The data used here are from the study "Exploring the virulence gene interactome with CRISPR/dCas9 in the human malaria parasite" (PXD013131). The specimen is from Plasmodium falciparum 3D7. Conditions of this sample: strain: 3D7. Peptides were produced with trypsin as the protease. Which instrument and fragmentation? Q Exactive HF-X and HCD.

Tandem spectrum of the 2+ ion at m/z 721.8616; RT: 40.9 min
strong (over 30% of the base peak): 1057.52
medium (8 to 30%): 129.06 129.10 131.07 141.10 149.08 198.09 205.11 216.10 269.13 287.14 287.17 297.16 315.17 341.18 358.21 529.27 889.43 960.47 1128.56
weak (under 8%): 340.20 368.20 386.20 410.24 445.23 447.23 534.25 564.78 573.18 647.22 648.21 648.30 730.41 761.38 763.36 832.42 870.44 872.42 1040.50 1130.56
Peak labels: {"534.25": "y4", "648.30": "y5", "761.38": "y6", "832.42": "y7", "889.43": "y8", "960.47": "y9", "1057.52": "y10", "529.27": "y10^2", "1128.56": "y11", "564.78": "y11^2", "216.10": "b3", "315.17": "b4", "386.20": "b5", "872.42": "y8-17", "1040.50": "y10-17", "198.09": "b3-18", "297.16": "b4-18", "368.20": "b5-18", "287.17": "a4", "358.21": "a5", "410.24": "internal PAGAL"}
Ranked matches: {"GSAVAPAGALNNMNR": "99%"}
Elemental formula: C58H99N21O20S
Calculated mass: 1441.7096 Da
Explained intensity: 66%
Bond coverage: 9 of 14
Source protein: Importin alpha re-exporter, putative (PF3D7_0932800, Q8I2I8)
Location: 501-515
Measured neutral mass: 1441.709 Da
Order taken from the database: G1-A3, N12-R15